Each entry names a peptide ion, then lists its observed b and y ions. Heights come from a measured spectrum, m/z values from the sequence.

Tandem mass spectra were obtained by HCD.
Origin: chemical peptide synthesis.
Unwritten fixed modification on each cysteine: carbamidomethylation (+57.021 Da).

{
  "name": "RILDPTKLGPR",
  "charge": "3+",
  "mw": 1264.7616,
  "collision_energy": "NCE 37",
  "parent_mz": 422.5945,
  "mzs": [175.119,270.192,272.172,285.690,298.182,329.193,336.214,383.277,384.740,442.277,469.295,498.303,570.372,595.356,671.420,696.404,768.473,824.499],
  "intensities": [12,5,4,3,1,30,1,10,6,54,1,100,32,3,24,5,2,1],
  "label": ["y1","b2","y2","y5^2","b5^2","y3","y6^2","b3","y7^2","y4","b8^2","b4","y5","b5","y6","b6","y7","b7"]
}

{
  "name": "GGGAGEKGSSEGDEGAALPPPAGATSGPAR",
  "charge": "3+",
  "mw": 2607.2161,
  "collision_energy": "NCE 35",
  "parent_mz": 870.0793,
  "mzs": [115.050,172.072,175.119,243.109,300.130,343.209,394.206,400.230,429.173,442.733,459.202,487.262,491.259,539.786,545.226,557.268,588.310,609.747,614.289,638.258,659.347,673.776,701.321,709.295,716.369,787.406,884.458,917.396,974.417,981.511,1078.564,1089.444,1191.648,1218.487,1262.685,1275.508,1346.546,1417.583,1530.667],
  "intensities": [1,3,2,3,1,1,1,2,3,15,1,2,59,45,5,3,3,5,3,10,1,5,4,2,6,6,23,4,2,20,100,5,4,2,2,2,2,5,5],
  "label": ["b2","b3","y1","b4","b5","y3","y9^2","y4","b6","y10^2","b11^2","y5","y11^2","y12^2","b13^2","b7","y6","b14^2","b8","b15^2","y7","b16^2","b9","b17^2","y8","y9","y10","b11","b12","y11","y12","b13","y13","b14","y14","b15","b16","b17","b18"]
}

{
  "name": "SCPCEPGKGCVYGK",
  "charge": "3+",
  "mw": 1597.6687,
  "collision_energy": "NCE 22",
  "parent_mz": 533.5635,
  "mzs": [147.113,204.134,248.070,367.198,483.247,547.769,627.784,676.310,683.318,756.326,965.487],
  "intensities": [1,1,19,1,1,1,1,100,1,1,1],
  "label": ["y1","y2","b2","y3","y9^2","y10^2","y11^2","y12^2","y6","y13^2","y9"]
}

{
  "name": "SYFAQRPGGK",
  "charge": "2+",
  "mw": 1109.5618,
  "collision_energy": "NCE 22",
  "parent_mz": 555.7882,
  "mzs": [147.113,204.134,251.103,261.156,357.206,358.208,398.171,430.741,469.208,512.272,514.310,597.267,642.368,713.405,753.368,860.474,907.442,964.464],
  "intensities": [3,1,42,1,4,21,24,100,8,12,16,3,24,40,16,43,2,2],
  "label": ["y1","y2","b2","y3","y7^2","y4","b3","y8^2","b4","y9^2","y5","b5","y6","y7","b6","y8","b8","b9"]
}

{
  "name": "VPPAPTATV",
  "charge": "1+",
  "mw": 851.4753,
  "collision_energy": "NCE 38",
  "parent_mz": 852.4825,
  "mzs": [118.086,197.128,219.134,290.171,294.181,365.218,391.219,462.271,488.271,559.309,563.319,634.356,656.361,735.404,753.414],
  "intensities": [1,51,15,6,26,16,5,2,76,7,1,3,14,12,100],
  "label": ["y1","b2","y2","y3","b3","b4","y4","b5","y5","y6","b6","b7","y7","b8","y8"]
}

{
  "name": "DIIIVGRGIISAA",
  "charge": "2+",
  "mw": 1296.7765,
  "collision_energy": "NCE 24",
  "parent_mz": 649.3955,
  "mzs": [161.092,229.118,248.124,342.202,361.208,412.753,422.256,455.286,469.295,478.798,525.837,531.314,535.340,554.355,569.353,604.872,687.415,744.436,767.477,824.499,843.505,937.583,956.589,1050.667,1069.673,1137.699],
  "intensities": [36,59,72,100,38,2,2,84,22,9,25,1,18,27,23,4,5,77,11,10,82,84,68,96,18,23],
  "label": ["y2","b2","y3","b3","y4","b8^2","y9^2","b4","b9^2","y10^2","b10^2","y6","y11^2","b5","b11^2","b12^2","y7","y8","b7","b8","y9","b9","y10","b10","y11","b11"]
}

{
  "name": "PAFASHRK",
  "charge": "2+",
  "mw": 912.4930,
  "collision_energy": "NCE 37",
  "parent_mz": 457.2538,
  "mzs": [147.113,169.097,303.214,316.166,408.727,440.273,527.305,598.342,745.410,816.448],
  "intensities": [80,100,16,14,10,18,28,47,71,73],
  "label": ["y1","b2","y2","b3","y7^2","y3","y4","y5","y6","y7"]
}

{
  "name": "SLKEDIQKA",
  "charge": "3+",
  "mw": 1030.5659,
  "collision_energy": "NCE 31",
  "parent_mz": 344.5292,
  "mzs": [201.123,218.150,230.150,346.208,407.719,416.232,458.261,573.288,703.362],
  "intensities": [67,100,10,24,19,18,68,59,25],
  "label": ["b2","y2","y4^2","y3","b7^2","y7^2","b4","b5","y6"]
}